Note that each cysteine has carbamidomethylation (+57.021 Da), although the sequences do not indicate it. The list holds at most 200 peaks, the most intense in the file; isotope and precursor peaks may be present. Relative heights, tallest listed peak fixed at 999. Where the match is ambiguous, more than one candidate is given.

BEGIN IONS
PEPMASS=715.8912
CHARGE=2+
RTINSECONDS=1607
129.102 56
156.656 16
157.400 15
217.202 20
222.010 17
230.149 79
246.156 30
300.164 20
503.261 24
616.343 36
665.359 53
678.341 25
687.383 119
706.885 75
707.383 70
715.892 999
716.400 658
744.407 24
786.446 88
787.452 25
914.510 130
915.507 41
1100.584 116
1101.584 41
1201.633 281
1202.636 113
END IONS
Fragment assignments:
y2+	246.156
y4+	503.261
y5+	616.343
y6+	687.383
y7+	786.446
y8+	914.510
y9+	1100.584
y10+	1201.633
y11++	665.359
b2+	230.149
b6+	744.407
parent-H2O++	706.885
parent++	715.892
parent-H2O++ M+1	707.383
parent++ M+1	716.400
y7+ M+1	787.452
y8+ M+1	915.507
y9+ M+1	1101.584
y10+ M+1	1202.636
Matches:
1) TKTWQVALQEAR (confidence 99%)
PTMs: none; Matched intensity: 95%; Backbone bonds with an ion: 9 of 11; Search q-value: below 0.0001; Protein: Aspartyl/asparaginyl beta-hydroxylase (FEAC_21390, A0A0D8FS92); Residues: 2-13; Organism: Ferrimicrobium acidiphilum; Order not fixed by the main ion series: Q9-E10, A11-R12

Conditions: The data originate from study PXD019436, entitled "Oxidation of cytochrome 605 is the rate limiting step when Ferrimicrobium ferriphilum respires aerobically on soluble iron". The material is from Ferrimicrobium acidiphilum DSM 19497. Enzyme: trypsin. MS/MS on Orbitrap Fusion, fragmentation by HCD.